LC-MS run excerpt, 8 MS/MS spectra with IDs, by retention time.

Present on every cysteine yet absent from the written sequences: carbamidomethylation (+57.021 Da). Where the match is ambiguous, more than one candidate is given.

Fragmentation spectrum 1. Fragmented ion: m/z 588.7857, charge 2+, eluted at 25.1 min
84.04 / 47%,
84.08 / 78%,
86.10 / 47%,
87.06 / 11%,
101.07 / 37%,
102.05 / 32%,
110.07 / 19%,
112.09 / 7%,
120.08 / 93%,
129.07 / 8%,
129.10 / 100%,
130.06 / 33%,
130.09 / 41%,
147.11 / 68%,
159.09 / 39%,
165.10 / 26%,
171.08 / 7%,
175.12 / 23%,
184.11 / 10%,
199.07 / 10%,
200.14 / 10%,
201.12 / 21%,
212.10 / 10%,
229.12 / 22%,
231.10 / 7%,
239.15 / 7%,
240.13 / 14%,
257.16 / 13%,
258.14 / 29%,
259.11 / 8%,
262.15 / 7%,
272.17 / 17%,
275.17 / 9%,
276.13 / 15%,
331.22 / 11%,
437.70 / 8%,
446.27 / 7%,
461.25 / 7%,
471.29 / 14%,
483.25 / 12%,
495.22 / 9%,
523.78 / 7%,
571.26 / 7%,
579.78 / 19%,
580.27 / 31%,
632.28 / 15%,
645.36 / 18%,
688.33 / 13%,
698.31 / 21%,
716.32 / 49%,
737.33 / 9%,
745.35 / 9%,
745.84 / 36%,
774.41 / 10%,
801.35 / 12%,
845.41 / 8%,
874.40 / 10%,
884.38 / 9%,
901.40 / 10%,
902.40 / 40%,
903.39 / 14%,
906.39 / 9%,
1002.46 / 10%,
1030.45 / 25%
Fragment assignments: y1 (147.11), y2 (275.17), y3 (461.25), b6 (716.32), b7 (902.40), b8 (1030.45), y1-H2O (129.10), y1-NH3 (130.09), y2-H2O (257.16), y2-NH3 (258.14), b2-H2O (199.07), b6-H2O (698.31), b7-H2O (884.38), a1 (102.05), a6 (688.33), a7 (874.40), a8 (1002.46), precursor-H2O++ (579.78), precursor-NH3++ (580.27), imm(E-H2O) (84.04), imm(K-NH3) (84.08), imm(Q) (101.07), imm(R-NH3) (112.09), imm(W) (159.09)
Peptide: ESVRDEWQK (highly likely)
Mods: none | Molecular formula: C50H77N15O18 | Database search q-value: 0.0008 | Observed mass: 1175.557 Da | Order taken from the database: E1-E6

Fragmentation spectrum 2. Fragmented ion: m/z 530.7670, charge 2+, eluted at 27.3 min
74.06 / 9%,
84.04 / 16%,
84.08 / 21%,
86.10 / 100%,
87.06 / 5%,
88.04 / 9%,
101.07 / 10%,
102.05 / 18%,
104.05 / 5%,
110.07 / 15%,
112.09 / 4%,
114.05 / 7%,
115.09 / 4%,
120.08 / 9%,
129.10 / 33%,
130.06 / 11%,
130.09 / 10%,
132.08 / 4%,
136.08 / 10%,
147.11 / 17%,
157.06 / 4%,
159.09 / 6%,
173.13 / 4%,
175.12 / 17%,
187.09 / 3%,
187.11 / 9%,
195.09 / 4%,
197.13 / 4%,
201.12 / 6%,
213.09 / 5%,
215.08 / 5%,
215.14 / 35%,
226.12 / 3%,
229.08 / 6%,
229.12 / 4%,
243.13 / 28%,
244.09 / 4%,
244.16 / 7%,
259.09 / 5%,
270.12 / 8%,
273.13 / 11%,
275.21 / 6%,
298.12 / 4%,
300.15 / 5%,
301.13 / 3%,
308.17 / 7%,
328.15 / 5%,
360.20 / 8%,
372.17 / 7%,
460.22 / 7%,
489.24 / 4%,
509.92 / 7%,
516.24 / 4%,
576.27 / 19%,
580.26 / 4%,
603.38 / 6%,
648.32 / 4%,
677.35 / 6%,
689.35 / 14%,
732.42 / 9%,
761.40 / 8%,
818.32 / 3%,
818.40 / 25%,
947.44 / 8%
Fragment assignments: y1 (175.12), y3 (360.20), y4 (489.24), y5 (576.27), y6 (689.35), y7 (818.40), y8 (947.44), b2 (243.13), b3 (372.17), a2 (215.14), imm(E-H2O) (84.04), imm(L/I) (86.10), imm(N) (87.06), imm(E) (102.05), imm(R-NH3) (112.09)
Peptide: IEELSEANR (almost certain)
Mods: none | Molecular formula: C43H73N13O18 | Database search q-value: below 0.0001 | Observed mass: 1059.519 Da | Order taken from the database: A7-N8

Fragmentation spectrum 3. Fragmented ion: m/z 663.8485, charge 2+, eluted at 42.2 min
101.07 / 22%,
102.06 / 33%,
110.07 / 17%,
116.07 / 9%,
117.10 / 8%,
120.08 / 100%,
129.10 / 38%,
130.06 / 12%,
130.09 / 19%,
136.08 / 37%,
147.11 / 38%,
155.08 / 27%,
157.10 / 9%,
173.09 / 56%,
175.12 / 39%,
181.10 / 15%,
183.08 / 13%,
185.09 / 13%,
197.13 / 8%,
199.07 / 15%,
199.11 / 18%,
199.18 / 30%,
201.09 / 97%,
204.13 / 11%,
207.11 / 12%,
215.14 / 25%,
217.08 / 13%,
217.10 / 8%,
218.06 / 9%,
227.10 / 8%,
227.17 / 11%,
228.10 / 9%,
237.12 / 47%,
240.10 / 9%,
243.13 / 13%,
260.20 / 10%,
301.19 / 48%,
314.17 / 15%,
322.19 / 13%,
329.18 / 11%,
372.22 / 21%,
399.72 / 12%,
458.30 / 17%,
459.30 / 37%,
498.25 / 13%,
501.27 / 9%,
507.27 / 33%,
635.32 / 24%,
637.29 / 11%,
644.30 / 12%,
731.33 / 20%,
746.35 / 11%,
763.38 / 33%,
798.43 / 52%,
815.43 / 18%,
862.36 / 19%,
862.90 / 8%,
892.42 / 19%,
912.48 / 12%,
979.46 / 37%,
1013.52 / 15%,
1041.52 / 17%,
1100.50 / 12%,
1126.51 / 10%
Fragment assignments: y1 (147.11), y2 (204.13), y3 (301.19), y4 (372.22), y5 (501.27), y8 (798.43), y8++ (399.72), y9 (912.48), y10 (1013.52), y10++ (507.27), b2 (201.09), b3 (314.17), y1-H2O (129.10), y1-NH3 (130.09), b2-H2O (183.08), a2 (173.09), internal-LTN (329.18), internal-PTVEA (498.25), imm(E) (102.06)
Peptide: AELTNPTVEAPGK (almost certain)
Mods: none | Molecular formula: C57H95N15O21 | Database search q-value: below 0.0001 | Observed mass: 1325.682 Da | Order taken from the database: A1-E2, P6-V8

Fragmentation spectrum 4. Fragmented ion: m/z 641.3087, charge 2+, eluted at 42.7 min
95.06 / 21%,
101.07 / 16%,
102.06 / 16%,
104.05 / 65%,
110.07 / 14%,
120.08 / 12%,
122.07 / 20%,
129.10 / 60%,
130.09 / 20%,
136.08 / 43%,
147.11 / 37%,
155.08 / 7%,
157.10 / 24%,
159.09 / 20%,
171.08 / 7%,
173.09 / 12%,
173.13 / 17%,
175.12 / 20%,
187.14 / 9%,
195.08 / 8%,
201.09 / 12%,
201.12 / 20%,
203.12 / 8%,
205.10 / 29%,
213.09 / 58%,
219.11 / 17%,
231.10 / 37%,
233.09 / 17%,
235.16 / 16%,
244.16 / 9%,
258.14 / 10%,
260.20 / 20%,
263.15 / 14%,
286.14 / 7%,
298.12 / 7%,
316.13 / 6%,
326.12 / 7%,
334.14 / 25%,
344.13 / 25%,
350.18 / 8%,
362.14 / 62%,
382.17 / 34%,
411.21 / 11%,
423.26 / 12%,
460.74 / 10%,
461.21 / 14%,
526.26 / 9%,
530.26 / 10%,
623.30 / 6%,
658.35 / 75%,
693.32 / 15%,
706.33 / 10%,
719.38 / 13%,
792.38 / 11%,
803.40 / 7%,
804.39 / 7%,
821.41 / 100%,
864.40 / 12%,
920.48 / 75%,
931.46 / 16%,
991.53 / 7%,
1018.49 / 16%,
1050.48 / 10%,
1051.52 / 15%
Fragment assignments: y1 (147.11), y5 (658.35), y6 (821.41), y6++ (411.21), y7 (920.48), y7++ (460.74), y8 (1051.52), y8++ (526.26), b2 (231.10), b3 (362.14), b4 (461.21), y1-H2O (129.10), y1-NH3 (130.09), y2-H2O (258.14), y6-H2O (803.40), y6-NH3 (804.39), b2-H2O (213.09), b3-H2O (344.13), a1 (102.06), a3 (334.14), internal-TM-CO (205.10), internal-TM (233.09), imm(M) (104.05), imm(Y) (136.08)
Peptide: [+42.0106]-STMVYPREEK (almost certain)
Mods: acetylation on the N-terminus | Molecular formula: C55H88N14O19S | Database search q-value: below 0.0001 | Observed mass: 1280.603 Da | Order taken from the database: S1-T2, P6-E9

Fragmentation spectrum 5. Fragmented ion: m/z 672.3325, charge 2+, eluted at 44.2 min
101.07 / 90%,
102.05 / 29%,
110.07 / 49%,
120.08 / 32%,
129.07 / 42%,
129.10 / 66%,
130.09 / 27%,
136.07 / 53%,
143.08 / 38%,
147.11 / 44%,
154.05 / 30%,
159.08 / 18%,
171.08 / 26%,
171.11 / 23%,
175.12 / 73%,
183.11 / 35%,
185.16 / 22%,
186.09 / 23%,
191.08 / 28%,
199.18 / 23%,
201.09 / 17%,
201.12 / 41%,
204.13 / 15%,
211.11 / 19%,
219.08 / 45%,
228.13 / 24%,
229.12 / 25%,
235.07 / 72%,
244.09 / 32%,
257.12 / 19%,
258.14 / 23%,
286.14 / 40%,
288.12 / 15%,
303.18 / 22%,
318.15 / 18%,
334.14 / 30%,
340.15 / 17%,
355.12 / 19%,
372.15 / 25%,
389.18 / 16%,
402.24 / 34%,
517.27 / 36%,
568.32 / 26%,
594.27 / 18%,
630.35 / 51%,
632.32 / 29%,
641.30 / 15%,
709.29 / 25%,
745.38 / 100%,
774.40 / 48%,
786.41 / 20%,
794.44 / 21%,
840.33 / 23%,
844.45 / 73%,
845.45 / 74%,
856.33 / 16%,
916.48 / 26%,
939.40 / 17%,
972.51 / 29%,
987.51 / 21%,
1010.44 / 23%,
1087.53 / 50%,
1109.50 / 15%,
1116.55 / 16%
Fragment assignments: y1 (175.12), y2 (303.18), y3 (402.24), y4 (517.27), y5 (630.35), y6 (745.38), y7 (844.45), y8 (972.51), y9 (1087.53), b2 (129.07), b3 (257.12), b4 (372.15), b4-NH3 (355.12), a2 (101.07), y7 isotope (845.45)
Peptide: AGQDQVDLDVQR (almost certain)
Mods: none | Molecular formula: C54H90N18O22 | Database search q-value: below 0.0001 | Observed mass: 1342.650 Da | Order taken from the database: A1-G2

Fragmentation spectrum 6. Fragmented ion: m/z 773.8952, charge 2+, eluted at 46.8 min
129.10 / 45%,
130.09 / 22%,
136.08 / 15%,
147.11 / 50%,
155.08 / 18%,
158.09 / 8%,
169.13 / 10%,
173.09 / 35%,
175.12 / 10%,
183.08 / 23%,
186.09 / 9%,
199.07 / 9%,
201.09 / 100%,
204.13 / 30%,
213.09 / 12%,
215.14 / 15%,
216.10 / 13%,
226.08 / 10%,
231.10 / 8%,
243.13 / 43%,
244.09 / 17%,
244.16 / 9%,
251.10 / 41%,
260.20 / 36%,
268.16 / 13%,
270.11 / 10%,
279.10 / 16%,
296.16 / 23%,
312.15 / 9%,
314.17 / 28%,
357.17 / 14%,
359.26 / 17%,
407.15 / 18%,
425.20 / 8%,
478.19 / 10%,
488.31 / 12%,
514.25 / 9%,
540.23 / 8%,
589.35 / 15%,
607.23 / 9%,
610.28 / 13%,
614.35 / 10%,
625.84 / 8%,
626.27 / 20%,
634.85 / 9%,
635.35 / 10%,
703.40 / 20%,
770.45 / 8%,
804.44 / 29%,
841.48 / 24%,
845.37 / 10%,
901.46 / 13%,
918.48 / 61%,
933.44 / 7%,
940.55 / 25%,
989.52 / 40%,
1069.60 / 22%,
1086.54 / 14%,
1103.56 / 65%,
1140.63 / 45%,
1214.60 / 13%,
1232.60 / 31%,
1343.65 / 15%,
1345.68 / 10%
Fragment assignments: y1 (147.11), y2 (204.13), y6 (614.35), y7 (770.45), y8 (841.48), y9 (940.55), y10 (1069.60), y11 (1140.63), y12++ (634.85), b2 (279.10), b3 (407.15), b4 (478.19), b5 (607.23), b8 (933.44), b11 (1214.60), b12 (1343.65), y1-H2O (129.10), y1-NH3 (130.09), y12-H2O++ (625.84), a2 (251.10), imm(Y) (136.08), y12++ isotope (635.35)
Peptide: DYQAEVARPALEGK (almost certain)
Mods: none | Molecular formula: C67H107N19O23 | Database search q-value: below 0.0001 | Observed mass: 1545.776 Da | Order taken from the database: D1-Y2, P9-L11
Further peaks fit a co-eluting peptide: EALENANTNTEVLK, 2+, precursor 773.39. Ions: b2 (201.09), y2 (260.20), b3 (314.17), y3 (359.26), y4 (488.31), y5 (589.35), y6 (703.40), y7 (804.44), y8 (918.48), y9 (989.52), y10 (1103.56), y11 (1232.60)

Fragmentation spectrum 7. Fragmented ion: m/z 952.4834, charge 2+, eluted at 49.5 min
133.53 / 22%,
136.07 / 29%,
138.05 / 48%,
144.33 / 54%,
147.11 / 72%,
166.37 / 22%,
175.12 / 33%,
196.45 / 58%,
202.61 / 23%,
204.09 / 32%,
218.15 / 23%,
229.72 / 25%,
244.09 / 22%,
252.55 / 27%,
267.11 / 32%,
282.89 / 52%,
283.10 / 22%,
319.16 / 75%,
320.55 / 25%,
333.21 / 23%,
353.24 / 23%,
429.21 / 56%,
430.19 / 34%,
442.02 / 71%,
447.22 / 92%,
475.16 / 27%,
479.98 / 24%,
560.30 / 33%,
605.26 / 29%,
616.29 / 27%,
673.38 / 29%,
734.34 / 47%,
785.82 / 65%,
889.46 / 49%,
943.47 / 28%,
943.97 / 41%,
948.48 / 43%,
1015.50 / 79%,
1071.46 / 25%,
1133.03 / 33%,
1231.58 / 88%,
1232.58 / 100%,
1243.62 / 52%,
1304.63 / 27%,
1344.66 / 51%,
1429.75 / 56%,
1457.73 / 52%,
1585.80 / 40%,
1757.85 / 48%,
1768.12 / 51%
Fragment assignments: y1 (147.11), y3 (319.16), y4 (447.22), y5 (560.30), y6 (673.38), y8 (889.46), b9 (1015.50), b11 (1231.58), b11++ (616.29), b12 (1344.66), b13 (1457.73), b14 (1585.80), b16 (1757.85), y4-H2O (429.21), y4-NH3 (430.19), a13 (1429.75), precursor-H2O++ (943.47), precursor-NH3++ (943.97), b11 isotope (1232.58)
Peptide: VVSRTEEVDSEIIQGDK (highly likely)
Mods: none | Molecular formula: C79H134N22O32 | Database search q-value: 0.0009 | Observed mass: 1902.952 Da | Order taken from the database: V1-D9, S10-E11, G15-D16

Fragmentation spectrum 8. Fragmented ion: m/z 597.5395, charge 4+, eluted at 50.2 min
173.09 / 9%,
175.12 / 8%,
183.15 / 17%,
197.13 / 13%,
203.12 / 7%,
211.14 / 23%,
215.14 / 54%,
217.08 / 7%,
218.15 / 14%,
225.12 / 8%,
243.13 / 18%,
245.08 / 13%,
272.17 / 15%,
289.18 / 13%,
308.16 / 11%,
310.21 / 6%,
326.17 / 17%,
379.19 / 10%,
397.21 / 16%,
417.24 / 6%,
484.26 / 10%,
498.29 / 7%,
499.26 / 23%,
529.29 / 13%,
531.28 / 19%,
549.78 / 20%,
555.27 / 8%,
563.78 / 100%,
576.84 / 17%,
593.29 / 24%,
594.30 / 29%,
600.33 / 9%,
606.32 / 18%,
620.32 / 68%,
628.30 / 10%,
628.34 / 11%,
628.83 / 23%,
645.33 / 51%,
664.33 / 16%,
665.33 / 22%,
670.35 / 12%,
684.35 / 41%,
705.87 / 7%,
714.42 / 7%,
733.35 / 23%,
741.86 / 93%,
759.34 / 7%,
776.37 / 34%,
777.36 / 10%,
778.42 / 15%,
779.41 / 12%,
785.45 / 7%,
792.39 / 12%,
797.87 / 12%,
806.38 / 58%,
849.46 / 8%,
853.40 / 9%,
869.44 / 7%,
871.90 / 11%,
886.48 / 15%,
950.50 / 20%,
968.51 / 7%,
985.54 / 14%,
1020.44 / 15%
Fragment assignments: y2 (218.15), y3 (289.18), y4 (417.24), y5 (531.28), y6 (645.33), y7 (776.37), y9 (1020.44), b4 (484.26), b8++ (499.26), b9++ (563.78), b10++ (620.32), b11++ (684.35), b12++ (741.86), b13++ (806.38), b14++ (871.90), y6-NH3 (628.30), y7-NH3 (759.34), b9-NH3++ (555.27), b12-NH3++ (733.35), b13-NH3++ (797.87), internal-LE-CO (215.14), internal-DE-CO (217.08), internal-LE-H2O (225.12), internal-LE (243.13), internal-DE (245.08)
Peptide: RQAQLERDELQDEMNNQAAK (almost certain)
Mods: none | Molecular formula: C95H159N33O37S | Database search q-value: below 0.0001 | Observed mass: 2386.129 Da | Order taken from the database: R1-Q4, L5-D8, A19-K20

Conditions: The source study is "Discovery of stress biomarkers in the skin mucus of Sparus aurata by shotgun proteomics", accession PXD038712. Sample species: Sparus aurata. Protein cleavage by trypsin. For these measurements the instrument was Q Exactive.